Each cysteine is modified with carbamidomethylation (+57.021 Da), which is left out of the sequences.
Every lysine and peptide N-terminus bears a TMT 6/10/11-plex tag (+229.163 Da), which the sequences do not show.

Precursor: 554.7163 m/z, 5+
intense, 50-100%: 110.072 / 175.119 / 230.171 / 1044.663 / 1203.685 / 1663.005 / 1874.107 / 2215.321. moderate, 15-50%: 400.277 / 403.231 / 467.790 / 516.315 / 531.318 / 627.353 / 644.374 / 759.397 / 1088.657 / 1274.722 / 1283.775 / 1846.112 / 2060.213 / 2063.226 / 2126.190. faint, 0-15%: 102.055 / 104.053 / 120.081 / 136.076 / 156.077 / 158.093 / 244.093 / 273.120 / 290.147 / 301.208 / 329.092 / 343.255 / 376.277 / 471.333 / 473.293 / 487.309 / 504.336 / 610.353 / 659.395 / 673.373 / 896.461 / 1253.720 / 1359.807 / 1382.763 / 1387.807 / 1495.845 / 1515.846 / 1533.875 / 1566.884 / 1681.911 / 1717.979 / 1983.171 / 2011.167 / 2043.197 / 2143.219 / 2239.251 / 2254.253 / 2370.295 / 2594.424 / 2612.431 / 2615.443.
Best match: AVMAEKDALEKHDQLLDR
How sure: 99%
PTMs: only the fixed ones | Elemental formula: C112[13C]12H208N29[15N]3O36S | Calculated monoisotopic mass: 2768.5463 Da | Cleavages seen: 15 of 17 | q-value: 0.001 | Protein match: Progesterone-induced-blocking factor 1 (PIBF1, Q8WXW3) | Species: Homo sapiens
Peak labels: 102.055 (immonium E), 104.053 (immonium M), 110.072 (immonium H), 158.093 (y1-NH3), 175.119 (y1), 230.171 (whole tag), 244.093 (int DQ), 273.120 (y2-NH3), 290.147 (y2), 301.208 (b1), 400.277 (b2), 403.231 (y3), 473.293 (int KD), 487.309 (int EK), 516.315 (y4), 531.318 (b3), 610.353 (int KHD), 644.374 (y5), 673.373 (int AEKD), 759.397 (y6), 896.461 (y7), 1088.657 (b6), 1203.685 (b7), 1253.720 (y8), 1274.722 (b8), 1359.807 (a9), 1382.763 (y9), 1387.807 (b9), 1495.845 (y10), 1566.884 (y11), 1681.911 (y12), 1846.112 (a11), 1874.107 (b11), 1983.171 (a12), 2011.167 (b12), 2126.190 (b13), 2239.251 (y15), 2254.253 (b14), 2370.295 (y16)

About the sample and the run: The sample was obtained from Homo sapiens. Recorded for this sample: strain: iPSC line with NKX2-1 GFP and SFTPC tdTomato reporters; material: iPSC-derived alveolar epithelial type 2 cells; genotype: doxycycline-inducible KRAS G12D in AAVS1; extract: whole proteome; tmt mix: doxycycline vs vehicle. Proteins were proteolysed with trypsin. Measured on Q Exactive HF-X. The software merged each recognised isotope cluster into one peak at charge 1.